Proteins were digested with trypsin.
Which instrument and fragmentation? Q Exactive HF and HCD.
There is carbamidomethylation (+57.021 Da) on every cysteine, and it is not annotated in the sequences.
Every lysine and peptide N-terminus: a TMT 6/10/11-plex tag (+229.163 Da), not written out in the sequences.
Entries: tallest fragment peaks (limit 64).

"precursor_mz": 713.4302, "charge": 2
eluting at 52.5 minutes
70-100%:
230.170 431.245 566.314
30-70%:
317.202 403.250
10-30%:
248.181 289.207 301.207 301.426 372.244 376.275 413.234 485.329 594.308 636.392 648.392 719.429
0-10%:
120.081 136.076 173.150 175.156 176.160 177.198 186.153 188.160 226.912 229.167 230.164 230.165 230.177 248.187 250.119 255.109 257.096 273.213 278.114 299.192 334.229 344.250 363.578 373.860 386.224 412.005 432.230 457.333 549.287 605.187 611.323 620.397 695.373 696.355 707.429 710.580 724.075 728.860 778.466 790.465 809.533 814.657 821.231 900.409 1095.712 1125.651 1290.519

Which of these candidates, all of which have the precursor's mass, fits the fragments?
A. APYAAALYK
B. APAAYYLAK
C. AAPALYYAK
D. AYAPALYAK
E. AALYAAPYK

E, peptide AALYAAPYK. A count of matched b and y ions gives 3 for A, 3 for B, 4 for C, 3 for D and 11 for E.

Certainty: 99%
Identified fragments:
136.076,imm(Y)
230.170,cleaved tag
273.213,a1
301.207,b1
344.250,a2
372.244,b2
376.275,y1
457.333,a3
485.329,b3
620.397,a4
636.392,y3
648.392,b4
707.429,y4
719.429,b5
778.466,y5
790.465,b6
1125.651,y8